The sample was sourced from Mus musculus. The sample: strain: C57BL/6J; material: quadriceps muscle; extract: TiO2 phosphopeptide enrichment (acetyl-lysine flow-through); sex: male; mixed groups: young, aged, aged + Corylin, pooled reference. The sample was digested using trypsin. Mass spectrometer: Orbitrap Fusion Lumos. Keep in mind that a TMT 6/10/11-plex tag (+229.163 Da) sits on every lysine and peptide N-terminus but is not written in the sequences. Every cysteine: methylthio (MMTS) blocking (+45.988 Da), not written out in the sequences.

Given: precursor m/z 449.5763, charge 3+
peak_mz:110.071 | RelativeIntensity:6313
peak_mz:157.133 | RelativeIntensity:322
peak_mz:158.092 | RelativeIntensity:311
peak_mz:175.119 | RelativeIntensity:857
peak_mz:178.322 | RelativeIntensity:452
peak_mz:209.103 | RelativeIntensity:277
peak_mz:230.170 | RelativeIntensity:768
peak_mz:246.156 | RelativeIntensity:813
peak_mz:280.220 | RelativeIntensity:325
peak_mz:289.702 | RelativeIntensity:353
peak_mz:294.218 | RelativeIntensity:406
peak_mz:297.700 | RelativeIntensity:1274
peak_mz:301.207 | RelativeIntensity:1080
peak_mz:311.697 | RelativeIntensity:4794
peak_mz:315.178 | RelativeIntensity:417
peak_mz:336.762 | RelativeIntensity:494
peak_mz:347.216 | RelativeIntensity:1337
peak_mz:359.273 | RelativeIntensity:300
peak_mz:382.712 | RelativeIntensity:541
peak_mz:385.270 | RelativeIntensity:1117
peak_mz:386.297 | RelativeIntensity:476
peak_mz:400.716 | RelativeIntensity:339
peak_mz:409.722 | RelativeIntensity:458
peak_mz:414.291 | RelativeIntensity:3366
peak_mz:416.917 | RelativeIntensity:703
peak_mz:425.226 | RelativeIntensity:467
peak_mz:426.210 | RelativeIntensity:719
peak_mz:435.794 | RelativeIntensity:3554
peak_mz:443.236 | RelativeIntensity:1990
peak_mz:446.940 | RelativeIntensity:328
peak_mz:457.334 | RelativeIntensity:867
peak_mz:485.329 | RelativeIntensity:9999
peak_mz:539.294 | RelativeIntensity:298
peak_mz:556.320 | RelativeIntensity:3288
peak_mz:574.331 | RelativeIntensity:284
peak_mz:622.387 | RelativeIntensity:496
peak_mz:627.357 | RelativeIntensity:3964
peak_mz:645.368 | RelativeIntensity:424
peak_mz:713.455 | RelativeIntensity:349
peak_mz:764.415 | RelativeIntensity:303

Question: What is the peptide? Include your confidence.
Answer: ALAHALQS(ph)AR
Estimated confidence: almost certain, 99%

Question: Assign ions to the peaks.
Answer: 110.071 [imm(H)] | 158.092 [y1-NH3] | 175.119 [y1] | 209.103 [internal AH] | 230.170 [tag ion] | 246.156 [y2] | 301.207 [b1] | 311.697 [b4++] | 315.178 [y3-H3PO4] | 347.216 [b5++] | 382.712 [y7-H3PO4++] | 386.297 [a2] | 414.291 [b2] | 416.917 [parent-H3PO4+++] | 443.236 [y4-H3PO4] | 457.334 [a3] | 485.329 [b3] | 556.320 [y5-H3PO4] | 622.387 [b4] | 627.357 [y6-H3PO4] | 764.415 [y7-H3PO4]

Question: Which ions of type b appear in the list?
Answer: b1, b2, b3, b4 and b5.

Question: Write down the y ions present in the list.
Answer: y1 and y2.